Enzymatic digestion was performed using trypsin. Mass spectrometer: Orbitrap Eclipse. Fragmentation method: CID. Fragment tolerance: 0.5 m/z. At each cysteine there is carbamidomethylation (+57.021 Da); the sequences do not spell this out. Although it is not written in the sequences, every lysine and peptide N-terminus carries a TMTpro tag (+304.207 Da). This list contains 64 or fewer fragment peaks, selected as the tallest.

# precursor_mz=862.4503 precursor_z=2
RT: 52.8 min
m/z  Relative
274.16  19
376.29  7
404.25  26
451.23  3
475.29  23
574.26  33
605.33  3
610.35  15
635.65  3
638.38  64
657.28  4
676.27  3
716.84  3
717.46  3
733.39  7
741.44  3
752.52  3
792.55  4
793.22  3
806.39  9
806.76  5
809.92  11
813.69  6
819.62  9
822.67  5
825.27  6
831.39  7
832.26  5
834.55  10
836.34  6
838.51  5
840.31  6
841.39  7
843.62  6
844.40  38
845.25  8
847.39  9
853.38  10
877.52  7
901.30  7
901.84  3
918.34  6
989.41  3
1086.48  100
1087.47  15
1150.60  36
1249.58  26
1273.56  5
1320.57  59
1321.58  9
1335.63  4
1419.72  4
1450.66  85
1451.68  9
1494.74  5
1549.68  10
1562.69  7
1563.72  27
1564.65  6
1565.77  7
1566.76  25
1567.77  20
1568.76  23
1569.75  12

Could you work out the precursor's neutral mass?
1722.886 Da, found by subtracting 1.00728 from the m/z and multiplying the difference by 2.

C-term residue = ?
The residue is arginine (R).

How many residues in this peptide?
The peptide has 14 residues.

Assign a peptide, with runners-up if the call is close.
VAYPAAGTDNADVR
How sure: confident

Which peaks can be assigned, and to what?
y2 274.16, y5 574.26, y8 847.39, y9 918.34, y10 989.41, y11 1086.48, y12 1249.58, y13 1320.57, b1 404.25, b2 475.29, b3 638.38, b5 806.39, b6 877.52, b9 1150.60, b11 1335.63, b12 1450.66, b13 1549.68, y9-NH3 901.30, b4-H2O 717.46, a1 376.29, a3 610.35, parent-H2O^2 853.38, y11+i 1087.47, y13+i 1321.58, b12+i 1451.68

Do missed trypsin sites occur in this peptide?
Missed cleavages: none.